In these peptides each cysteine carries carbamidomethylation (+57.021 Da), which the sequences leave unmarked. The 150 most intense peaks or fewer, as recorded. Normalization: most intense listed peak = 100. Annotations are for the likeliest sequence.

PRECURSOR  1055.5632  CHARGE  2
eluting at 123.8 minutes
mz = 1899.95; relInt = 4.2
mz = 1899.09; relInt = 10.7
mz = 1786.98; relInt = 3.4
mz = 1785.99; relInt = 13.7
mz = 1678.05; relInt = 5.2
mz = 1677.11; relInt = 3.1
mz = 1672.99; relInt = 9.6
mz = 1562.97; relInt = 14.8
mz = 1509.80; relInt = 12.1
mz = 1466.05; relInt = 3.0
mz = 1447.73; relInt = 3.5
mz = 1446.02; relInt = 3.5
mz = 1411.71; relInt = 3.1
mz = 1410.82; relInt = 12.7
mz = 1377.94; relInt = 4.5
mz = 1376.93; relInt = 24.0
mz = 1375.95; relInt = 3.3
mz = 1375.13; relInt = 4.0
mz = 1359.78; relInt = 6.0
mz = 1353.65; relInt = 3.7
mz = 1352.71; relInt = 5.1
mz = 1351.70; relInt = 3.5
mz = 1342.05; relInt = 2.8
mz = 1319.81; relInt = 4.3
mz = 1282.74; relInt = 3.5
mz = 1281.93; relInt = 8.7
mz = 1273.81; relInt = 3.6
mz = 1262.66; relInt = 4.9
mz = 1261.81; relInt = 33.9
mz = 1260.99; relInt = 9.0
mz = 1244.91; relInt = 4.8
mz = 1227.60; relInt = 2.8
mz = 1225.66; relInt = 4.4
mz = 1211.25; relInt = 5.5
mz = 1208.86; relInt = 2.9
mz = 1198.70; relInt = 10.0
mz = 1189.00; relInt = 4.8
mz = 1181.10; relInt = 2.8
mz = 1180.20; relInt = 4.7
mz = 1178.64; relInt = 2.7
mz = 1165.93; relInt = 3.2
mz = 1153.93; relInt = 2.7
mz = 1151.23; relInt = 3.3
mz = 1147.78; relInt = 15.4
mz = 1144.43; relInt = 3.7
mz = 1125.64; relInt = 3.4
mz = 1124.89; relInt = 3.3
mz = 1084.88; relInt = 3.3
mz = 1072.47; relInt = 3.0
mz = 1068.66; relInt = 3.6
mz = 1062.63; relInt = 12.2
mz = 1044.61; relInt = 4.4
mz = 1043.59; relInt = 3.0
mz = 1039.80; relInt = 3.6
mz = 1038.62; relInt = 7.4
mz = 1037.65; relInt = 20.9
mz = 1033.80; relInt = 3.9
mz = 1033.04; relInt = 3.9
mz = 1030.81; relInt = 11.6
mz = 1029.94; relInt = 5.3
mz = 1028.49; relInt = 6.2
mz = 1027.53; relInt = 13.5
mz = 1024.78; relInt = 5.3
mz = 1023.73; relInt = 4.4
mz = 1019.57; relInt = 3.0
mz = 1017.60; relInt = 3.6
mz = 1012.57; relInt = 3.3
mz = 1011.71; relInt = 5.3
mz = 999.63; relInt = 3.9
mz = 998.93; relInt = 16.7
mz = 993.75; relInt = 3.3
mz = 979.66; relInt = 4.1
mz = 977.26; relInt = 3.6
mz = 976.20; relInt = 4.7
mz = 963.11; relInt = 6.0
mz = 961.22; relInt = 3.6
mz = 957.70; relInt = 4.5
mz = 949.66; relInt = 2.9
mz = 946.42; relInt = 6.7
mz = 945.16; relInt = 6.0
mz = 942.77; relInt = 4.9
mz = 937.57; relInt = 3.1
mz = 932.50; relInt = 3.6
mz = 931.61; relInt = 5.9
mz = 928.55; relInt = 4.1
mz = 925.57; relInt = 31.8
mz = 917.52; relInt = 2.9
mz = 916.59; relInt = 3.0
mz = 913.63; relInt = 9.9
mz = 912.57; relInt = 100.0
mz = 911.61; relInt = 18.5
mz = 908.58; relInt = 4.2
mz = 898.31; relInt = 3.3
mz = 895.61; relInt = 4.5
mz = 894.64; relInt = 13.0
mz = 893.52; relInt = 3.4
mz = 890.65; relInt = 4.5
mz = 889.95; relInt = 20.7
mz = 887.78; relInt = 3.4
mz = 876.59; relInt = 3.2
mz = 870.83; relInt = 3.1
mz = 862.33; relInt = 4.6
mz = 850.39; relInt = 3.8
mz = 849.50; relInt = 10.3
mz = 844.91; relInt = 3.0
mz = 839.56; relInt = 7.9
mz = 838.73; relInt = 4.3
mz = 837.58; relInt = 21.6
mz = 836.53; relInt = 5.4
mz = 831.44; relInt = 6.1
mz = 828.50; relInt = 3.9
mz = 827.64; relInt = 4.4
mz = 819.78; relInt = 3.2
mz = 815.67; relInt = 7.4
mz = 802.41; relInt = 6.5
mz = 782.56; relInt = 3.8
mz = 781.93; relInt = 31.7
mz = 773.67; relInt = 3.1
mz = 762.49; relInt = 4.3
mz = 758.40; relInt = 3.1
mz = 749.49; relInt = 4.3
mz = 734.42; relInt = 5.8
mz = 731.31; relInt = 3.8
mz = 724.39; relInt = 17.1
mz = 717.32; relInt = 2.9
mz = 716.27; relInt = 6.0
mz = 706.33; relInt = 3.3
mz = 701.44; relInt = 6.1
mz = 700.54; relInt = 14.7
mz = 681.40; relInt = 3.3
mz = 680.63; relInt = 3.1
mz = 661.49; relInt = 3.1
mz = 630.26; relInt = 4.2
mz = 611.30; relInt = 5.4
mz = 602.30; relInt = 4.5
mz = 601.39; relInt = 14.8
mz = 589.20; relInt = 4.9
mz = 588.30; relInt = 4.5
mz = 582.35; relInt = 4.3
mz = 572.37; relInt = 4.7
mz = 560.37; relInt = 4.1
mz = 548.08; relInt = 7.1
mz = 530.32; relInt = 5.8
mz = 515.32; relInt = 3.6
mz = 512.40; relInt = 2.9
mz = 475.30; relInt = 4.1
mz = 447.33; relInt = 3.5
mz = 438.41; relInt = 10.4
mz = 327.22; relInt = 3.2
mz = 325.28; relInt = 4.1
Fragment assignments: 912.57 y8, 1261.81 y11, 925.57 y16^2, 781.93 y13^2, 1376.93 y12, 889.95 y15^2, 1147.78 y10, 601.39 y5, 1562.97 y13, 700.54 y6, 1785.99 b15, 894.64 y8-H2O, 1410.82 b12, 1062.63 b9, 1509.80 b13, 1030.81 y9-H2O, 1899.09 b16, 438.41 y4, 849.50 b7, 1198.70 b10, 913.63 y8 13C, 1672.99 b14, 815.67 y7, 946.42 b8-NH3, 831.44 b7-H2O, 701.44 y6 13C, 734.42 b6, 530.32 b5-H2O, 1678.05 y14, 1262.66 y11 13C, 1377.94 y12 13C, 602.30 y5 13C, 1044.61 b9-H2O, 1899.95 b16 13C, 325.28 y3, 850.39 b7 13C, 1786.98 b15 13C, 1411.71 b12 13C
Possible sequences: {"LFATDWDNVK[+8.0142]PDVYILGK[+8.0142]": 0.99}
Mods: a heavy SILAC label on K10 and a heavy SILAC label on K18; Precursor mass error: +0.1 ppm; Explained intensity: 49%; Cleavages seen: 15 of 17; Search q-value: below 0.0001; Protein match: Ornithine aminotransferase 2 (rocD2, P60297); Location: 238-255; Organism: Staphylococcus aureus; Neutral mass: 2109.112 Da

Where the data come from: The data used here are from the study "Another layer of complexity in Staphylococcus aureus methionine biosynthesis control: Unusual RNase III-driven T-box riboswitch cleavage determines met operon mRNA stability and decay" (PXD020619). Organism(s): Staphylococcus aureus subsp. aureus str. Newman. The peptides come from proteins digested with trypsin. Peptide fragmentation: CID. Fragment m/z values are accurate only to about 0.5.